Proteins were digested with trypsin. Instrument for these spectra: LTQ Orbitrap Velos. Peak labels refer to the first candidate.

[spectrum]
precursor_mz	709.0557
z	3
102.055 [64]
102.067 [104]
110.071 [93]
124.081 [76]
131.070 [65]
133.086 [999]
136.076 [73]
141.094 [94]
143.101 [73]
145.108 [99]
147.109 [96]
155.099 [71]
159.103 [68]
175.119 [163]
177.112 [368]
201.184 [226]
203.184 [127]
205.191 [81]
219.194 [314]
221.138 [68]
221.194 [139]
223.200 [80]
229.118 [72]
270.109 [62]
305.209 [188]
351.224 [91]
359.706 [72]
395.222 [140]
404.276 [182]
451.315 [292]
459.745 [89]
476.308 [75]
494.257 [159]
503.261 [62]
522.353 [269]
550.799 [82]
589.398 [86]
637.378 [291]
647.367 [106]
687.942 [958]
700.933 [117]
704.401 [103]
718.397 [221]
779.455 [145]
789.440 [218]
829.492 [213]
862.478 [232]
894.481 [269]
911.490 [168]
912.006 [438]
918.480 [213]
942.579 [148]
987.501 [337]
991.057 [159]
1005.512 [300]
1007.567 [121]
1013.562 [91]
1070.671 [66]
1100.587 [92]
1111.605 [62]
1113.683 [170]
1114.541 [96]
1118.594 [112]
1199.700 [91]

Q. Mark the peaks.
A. 451.315 [y1+ +K(itraq8)]; 522.353 [y2+ +A]; 637.378 [y3+ +D]; 779.455 [y5+ +AA]; 894.481 [y6+ +D]; 1007.567 [y7+ +L]; 647.367 [b3+ +(itraq8)-NLD]; 718.397 [b4+ +A]; 789.440 [b5+ +A]; 918.480 [b6+ +Q(deam)]; 1005.512 [b7+ +S]; 1118.594 [b8+ +I]; 987.501 [b7-H2O+]; 1100.587 [b8-H2O+]; 305.209 [intact tag]

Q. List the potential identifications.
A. (itraq8)-NLDAAQ(deam)SILDAADAK(itraq8)
Confidence in the match: almost certain, 99%